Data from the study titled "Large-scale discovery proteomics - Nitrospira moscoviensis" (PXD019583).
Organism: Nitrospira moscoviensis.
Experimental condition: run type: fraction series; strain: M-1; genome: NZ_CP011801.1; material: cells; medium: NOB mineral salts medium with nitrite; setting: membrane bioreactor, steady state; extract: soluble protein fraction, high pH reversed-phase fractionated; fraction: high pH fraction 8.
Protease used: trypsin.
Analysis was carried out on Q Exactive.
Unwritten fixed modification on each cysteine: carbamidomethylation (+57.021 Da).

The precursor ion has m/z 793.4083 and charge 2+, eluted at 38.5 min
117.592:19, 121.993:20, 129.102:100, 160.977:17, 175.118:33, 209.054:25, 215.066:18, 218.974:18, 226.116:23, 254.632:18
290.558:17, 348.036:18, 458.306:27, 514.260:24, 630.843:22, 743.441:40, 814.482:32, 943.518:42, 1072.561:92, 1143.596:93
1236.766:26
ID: AAGDKAEEAGVEIAVR
Confidence in the match: 90%
Next best: n/a
Error: -5.5 ppm | Cleavages seen: 7 of 15 | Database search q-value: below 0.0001 | Protein match: Methylenetetrahydrofolate reductase (metF, A0A0K2G846) | Protein positions: 248-263 | Measured neutral mass: 1584.802 Da
Annotation:
  175.118 y1
  458.306 y4
  743.441 y7
  814.482 y8
  943.518 y9
  1072.561 y10
  1143.596 y11
  514.260 b6